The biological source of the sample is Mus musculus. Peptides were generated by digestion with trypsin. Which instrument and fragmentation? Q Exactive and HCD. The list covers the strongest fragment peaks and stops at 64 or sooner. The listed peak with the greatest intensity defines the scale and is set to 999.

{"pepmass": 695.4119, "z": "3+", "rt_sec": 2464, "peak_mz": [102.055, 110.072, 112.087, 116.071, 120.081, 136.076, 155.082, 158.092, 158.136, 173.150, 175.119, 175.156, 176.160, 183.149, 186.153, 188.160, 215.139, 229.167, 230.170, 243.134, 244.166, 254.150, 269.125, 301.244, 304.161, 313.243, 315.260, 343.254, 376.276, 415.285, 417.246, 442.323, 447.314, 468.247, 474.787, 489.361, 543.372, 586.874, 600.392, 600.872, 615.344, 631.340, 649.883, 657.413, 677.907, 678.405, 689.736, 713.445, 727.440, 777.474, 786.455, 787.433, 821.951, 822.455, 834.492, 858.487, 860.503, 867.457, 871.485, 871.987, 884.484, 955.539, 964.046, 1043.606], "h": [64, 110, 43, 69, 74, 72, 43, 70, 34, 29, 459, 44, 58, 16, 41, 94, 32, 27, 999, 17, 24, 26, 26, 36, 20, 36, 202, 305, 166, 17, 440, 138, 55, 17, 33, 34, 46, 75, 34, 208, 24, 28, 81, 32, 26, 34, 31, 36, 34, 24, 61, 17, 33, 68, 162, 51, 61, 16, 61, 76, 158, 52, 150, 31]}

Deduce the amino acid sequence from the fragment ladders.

The precursor's neutral mass is 2083.214 Da, given m/z 695.4119 and charge 3+.

From the C-terminus, the y series, with water plus one proton (19.018) as its origin:
y1 175.119: +156.101 = R
y2 304.161: +129.042 = E
y3 417.246: +113.085 = L/I
y5 631.340: +214.094 = a gap that may be D + V (this step gives no order)
y(n) 787.433: +156.093 = a gap that may be R, or G + V (this step gives no order)
y(n) 884.484: +97.051 = P
From the last y ion to the whole peptide (MH+): 1199.74 = a stretch that the mass alone does not identify

From the N-terminus, the b series, with one proton (1.007) as its origin:
b1 343.254: +342.247 = L/I with the terminal +229.16
b2 442.323: +99.069 = V
b3 543.372: +101.049 = T
b4 600.392: +57.020 = G
b5 657.413: +57.021 = G
b6 786.455: +129.042 = E

The complement of y 884.484 lies 414.29 from b 786.455: a gap that may be G + K(+229.16) (this step gives no order)

Putting the steps together: (tmt)-LVTGGE<gap 414.29>P<gap 156.093><gap 214.094>LER. This is not a full sequence. L is written for L/I.

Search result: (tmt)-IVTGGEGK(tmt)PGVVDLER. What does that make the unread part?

414.29 = GK(tmt) (calculated 414.279)
156.093 = GV (calculated 156.090)
214.094 = VD (calculated 214.095)
The whole peptide comes to 2083.204 Da, against 2083.214 measured.

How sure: 0.99
Annotation: 230.170 is tag ion, 175.119 is y1, 417.246 is y3, 343.254 is b1, 600.872 is b8²⁺, 315.260 is a1, 834.492 is b13²⁺, 884.484 is y8, 442.323 is b2, 649.883 is y10²⁺, 871.987 is y15²⁺ 13C, 158.092 is y1-NH3, 102.055 is imm. E, 871.485 is y15²⁺, 786.455 is b6, 543.372 is b3, 112.087 is imm. R-NH3, 155.082 is internal-PG, 727.440 is b11²⁺, 678.405 is b10²⁺ 13C, 600.392 is b4, 821.951 is y14²⁺, 215.139 is internal-LE-CO, 657.413 is b5, 689.736 is precursor-NH3³⁺, 631.340 is y5, 254.150 is internal-PGV, 677.907 is b10²⁺, 304.161 is y2, 468.247 is internal-PGVVD, 415.285 is internal-GK(tmt), 787.433 is y7, 243.134 is internal-LE, 867.457 is y8-NH3